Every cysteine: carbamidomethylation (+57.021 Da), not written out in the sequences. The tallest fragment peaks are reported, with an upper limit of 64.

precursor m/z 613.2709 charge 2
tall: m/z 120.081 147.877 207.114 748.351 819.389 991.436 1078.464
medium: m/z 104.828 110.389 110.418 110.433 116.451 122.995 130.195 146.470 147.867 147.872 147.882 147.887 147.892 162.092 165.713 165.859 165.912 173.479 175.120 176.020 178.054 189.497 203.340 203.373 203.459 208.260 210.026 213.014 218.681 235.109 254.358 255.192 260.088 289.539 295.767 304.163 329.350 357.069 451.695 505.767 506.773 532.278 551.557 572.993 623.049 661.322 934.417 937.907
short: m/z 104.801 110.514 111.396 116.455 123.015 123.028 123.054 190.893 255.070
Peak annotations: 175.120 = y1, 304.163 = y2, 532.278 = y4, 661.322 = y5, 748.351 = y6, 819.389 = y7, 934.417 = y8, 991.436 = y9, 1078.464 = y10, 235.109 = b2, 207.114 = a2, 260.088 = int(SGD), 120.081 = immonium F
Rank 1: FSGDASEVEER 99%
Modifications: none
Calculated mass: 1224.5259 Da
Error: +1.1 ppm
Matched intensity: 53%
Bond coverage: 9 of 10
Species: Nitratidesulfovibrio vulgaris
Order not shown by the fragments: V8-E9

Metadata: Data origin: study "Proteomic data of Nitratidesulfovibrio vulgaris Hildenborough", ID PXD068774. Sample origin: Nitratidesulfovibrio vulgaris str. Hildenborough. Cleaved with trypsin. Measured on Orbitrap Fusion (HCD).